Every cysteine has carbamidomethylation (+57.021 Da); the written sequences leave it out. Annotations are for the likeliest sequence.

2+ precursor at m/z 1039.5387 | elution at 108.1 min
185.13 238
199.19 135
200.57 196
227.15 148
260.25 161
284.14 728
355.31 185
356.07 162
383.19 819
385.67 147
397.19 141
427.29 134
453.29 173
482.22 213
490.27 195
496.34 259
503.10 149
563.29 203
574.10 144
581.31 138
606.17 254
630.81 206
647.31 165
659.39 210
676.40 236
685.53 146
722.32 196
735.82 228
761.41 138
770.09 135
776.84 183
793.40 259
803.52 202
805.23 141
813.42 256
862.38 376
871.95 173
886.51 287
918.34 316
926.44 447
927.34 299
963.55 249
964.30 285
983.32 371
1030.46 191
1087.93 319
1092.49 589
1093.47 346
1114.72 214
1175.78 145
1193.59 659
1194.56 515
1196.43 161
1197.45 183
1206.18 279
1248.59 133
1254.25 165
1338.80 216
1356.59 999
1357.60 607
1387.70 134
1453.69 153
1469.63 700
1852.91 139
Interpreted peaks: 1356.59 is y12, 1469.63 is y13, 1193.59 is y11, 1357.60 is y12 iso1, 1092.49 is y10, 1194.56 is y11 iso1, 926.44 is y17²⁺, 862.38 is y8, 983.32 is y18²⁺, 1093.47 is y10 iso1, 963.55 is y9, 676.40 is y6, 735.82 is y13²⁺, 482.22 is y9²⁺ or a5, 659.39 is y6-NH3, 563.29 is y5, 722.32 is b7, 1030.46 is prec-H2O²⁺, 227.15 is b2, 581.31 is a6, 199.19 is a2
Leading candidate: ILPADVLYTETGELTETGR
Probability correct: 0.99
Elemental formula: C91H148N22O33; Share of listed intensity explained: 45%; Bond coverage: 10 of 18; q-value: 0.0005; Protein match: Stalled ribosome sensor GCN1 (gcn1, A0AC58G8S1); Residues: 619-637; Taxon: Danio rerio; Order taken from the database: P3-V6, G12-E13, T15-R19

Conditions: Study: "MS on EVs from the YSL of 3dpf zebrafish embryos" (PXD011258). Material from Danio rerio was analysed. Conditions of this sample: material: extracellular vesicles. Digested with trypsin. Fragmentation by HCD; spectra measured on LTQ Orbitrap. The fragment scans are low resolution (about ±0.5 m/z).